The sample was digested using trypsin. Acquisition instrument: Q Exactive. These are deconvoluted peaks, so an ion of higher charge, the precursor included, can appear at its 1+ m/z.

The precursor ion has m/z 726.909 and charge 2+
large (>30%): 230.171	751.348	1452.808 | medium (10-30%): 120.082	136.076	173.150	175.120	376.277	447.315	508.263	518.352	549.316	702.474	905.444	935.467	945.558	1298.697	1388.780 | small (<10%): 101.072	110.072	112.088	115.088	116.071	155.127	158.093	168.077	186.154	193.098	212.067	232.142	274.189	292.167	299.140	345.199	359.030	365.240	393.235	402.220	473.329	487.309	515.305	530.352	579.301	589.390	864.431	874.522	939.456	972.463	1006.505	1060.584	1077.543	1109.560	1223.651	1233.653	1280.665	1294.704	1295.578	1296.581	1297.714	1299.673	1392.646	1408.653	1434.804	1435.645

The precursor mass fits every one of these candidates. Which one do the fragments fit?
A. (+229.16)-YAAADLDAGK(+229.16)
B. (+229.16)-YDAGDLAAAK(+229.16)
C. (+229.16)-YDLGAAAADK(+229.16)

The answer is (+229.16)-YDAGDLAAAK(+229.16), option B. The counts of b and y ions that match are 4 for A, 16 for B and 6 for C.

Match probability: 99%
Marked peaks:
136.076 → imm(Y)
230.171 → cleaved tag
365.240 → a1+
376.277 → y1+
393.235 → b1+
447.315 → y2+
508.263 → b2+
518.352 → y3+
579.301 → b3+
589.390 → y4+
702.474 → y5+
751.348 → b5+
864.431 → b6+
874.522 → y7+
935.467 → b7+
945.558 → y8+
1006.505 → b8+
1060.584 → y9+
1077.543 → b9+
1452.808 → prec+